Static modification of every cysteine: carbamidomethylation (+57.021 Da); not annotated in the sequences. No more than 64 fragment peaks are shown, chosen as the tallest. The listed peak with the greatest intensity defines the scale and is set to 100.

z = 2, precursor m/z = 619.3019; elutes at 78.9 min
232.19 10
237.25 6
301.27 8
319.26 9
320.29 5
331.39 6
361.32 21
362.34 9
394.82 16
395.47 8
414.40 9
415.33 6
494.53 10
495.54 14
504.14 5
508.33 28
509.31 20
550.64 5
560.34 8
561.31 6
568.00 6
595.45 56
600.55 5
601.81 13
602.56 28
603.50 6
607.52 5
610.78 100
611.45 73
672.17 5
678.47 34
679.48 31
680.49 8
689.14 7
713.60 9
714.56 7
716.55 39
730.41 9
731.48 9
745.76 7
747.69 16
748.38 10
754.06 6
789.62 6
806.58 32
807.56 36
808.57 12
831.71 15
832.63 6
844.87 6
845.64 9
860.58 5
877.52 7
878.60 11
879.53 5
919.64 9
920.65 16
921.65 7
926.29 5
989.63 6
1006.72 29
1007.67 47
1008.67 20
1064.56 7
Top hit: CASLQK(+42.01)FGER
Estimated probability: 0.45
Alternatives: CASIQK(+42.01)FGER (0.45)
The I/L forms fit the peaks equally well.
Annotated peaks (top candidate):
* 232.19 = b2
* 301.27 = b3-18
* 319.26 = b3
* 361.32 = y3
* 394.82 = y6-18^2+
* 414.40 = b4-18
* 508.33 = y4
* 560.34 = b5
* 610.78 = parent-18^2+
* 678.47 = y5
* 730.41 = b6
* 806.58 = y6
* 860.58 = b7-17
* 877.52 = b7
* 919.64 = y7
* 989.63 = y8-17
* 1006.72 = y8

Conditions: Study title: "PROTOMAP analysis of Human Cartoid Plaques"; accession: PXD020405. The sample is from Homo sapiens. Sample conditions: material: carotid atherosclerotic plaque tissue; clinical group: carotid atherosclerosis; method: SDS-PAGE in-gel tryptic digest, label-free LC-MS/MS; fraction: gel band 160701145910. Protease for the digest: trypsin. Fragmentation = CID. Fragment m/z values are accurate only to about 0.5.